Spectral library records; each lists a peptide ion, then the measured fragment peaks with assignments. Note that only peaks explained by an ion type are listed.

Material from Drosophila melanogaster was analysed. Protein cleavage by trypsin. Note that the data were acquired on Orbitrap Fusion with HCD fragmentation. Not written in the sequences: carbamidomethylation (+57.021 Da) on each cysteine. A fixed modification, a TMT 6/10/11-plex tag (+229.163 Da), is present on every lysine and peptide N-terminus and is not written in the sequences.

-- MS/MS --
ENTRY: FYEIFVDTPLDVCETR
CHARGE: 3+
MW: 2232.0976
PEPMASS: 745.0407
120.081  1000 F immonium
136.076  149 Y immonium
158.092  153 y(1)-NH3
175.119  584 y(1)
215.102  112 internal VD
230.170  488 cleaved tag
243.133  137 internal EI
276.166  140 y(2)
326.170  233 internal PLD
377.238  167 b(1)
565.237  106 y(4)
641.351  132 a(3)
664.306  259 y(5)
669.345  700 b(3)
754.432  149 a(4)
779.333  198 y(6)
782.428  544 b(4)
929.495  238 b(5)
989.465  206 y(8)
Conf.: 0.99